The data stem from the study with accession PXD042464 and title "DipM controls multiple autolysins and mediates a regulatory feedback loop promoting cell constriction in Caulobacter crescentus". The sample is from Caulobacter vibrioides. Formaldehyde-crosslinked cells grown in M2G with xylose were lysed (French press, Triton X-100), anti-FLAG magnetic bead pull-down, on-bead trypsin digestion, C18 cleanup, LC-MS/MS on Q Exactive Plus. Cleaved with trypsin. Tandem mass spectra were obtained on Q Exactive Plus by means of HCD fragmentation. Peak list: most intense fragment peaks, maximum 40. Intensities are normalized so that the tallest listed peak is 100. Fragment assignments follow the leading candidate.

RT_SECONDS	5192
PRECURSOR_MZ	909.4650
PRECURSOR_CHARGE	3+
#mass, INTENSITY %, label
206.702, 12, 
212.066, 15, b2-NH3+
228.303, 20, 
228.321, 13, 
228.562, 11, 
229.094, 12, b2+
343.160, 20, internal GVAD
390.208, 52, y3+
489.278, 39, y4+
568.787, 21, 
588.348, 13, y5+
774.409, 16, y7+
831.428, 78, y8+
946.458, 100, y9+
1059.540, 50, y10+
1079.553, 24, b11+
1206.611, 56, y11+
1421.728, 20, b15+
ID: NNPGGLLDQAVGVADVFLDGGEVVSQR
Match probability: 90%
PTMs: none
Elemental formula: C117H188N34O41
Monoisotopic mass: 2725.3671 Da
Error: +2.2 ppm
Share of listed intensity explained: 87%
Cleavages seen: 11 of 26
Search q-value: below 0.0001
Source protein: Carboxy-terminal processing protease (CCNA_03548, A0A0H3CF90)
Residues: 235-261
Organism: Caulobacter vibrioides
Residues whose order the peaks leave open: P3-V11, G12-D15, G21-E22, S25-R27